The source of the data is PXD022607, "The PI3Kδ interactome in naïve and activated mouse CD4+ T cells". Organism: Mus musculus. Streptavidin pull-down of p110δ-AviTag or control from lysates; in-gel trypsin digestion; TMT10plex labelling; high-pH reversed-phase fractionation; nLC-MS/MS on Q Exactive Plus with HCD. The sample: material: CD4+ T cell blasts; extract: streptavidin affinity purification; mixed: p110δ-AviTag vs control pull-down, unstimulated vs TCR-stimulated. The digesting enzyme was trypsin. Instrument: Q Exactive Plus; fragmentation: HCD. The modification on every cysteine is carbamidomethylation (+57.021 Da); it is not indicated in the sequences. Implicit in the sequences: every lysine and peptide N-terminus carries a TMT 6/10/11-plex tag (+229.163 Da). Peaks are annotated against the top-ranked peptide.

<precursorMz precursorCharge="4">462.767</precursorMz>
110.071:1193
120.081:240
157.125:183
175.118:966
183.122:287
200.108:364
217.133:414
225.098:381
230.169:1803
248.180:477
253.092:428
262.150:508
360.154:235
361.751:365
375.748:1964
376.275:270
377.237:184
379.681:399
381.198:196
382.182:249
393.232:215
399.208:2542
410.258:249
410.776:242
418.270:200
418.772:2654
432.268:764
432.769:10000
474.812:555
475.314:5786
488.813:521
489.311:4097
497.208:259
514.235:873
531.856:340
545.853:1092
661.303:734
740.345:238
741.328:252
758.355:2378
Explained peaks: 175.118 y1+, 262.150 y2+, 399.208 y3+, 200.108 y3++, 514.235 y4+, 661.303 y5+, 758.355 y6+, 379.681 y6++, 393.232 b1+, 375.748 b2++, 432.769 b3++, 489.311 b4++, 545.853 b5++, 381.198 y3-H2O+, 382.182 y3-NH3+, 497.208 y4-NH3+, 740.345 y6-H2O+, 741.328 y6-NH3+, 225.098 int HS, 253.092 int DH, 360.154 int PFD, 110.071 Imm-H, 120.081 Imm-F, 230.169 intact tag
Peptide matches:
- YKNILPFDHSR (0.99)
Protein: Tyrosine-protein phosphatase non-receptor type 6 (Ptpn6, P29351)
Position in protein: 276-286
Species: Mus musculus
Measured neutral mass: 1847.039 Da